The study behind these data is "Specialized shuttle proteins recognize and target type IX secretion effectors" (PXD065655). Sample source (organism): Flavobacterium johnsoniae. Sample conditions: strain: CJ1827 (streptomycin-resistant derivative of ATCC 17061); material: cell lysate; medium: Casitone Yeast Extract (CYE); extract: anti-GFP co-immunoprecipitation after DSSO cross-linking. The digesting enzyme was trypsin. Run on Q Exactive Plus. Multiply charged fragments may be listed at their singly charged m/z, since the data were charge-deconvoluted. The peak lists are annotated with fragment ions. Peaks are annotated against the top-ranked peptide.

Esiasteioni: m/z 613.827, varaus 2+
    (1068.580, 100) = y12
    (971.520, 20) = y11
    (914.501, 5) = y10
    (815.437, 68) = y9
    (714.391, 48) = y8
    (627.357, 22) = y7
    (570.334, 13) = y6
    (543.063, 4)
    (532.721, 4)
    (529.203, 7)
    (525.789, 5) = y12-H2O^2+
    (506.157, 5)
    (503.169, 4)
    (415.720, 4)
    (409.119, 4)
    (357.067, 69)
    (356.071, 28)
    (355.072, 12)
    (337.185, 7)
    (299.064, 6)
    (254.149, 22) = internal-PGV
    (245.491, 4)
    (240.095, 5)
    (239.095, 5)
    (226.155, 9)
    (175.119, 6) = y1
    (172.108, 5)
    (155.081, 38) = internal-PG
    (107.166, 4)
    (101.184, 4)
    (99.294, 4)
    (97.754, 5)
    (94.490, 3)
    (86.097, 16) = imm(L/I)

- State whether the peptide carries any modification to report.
  The answer is no.

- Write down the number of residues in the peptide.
  Length: 14 residues.

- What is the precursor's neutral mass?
  The calculation (m/z − 1.00728) × 2 returns 1225.639 Da.

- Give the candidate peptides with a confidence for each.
    SAPGVTSGPIAGGR	0.99

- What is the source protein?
  Multifunctional fusion protein (secDF, Q5I6C2), residues 433 to 446; number of other genes with the same peptide: 1.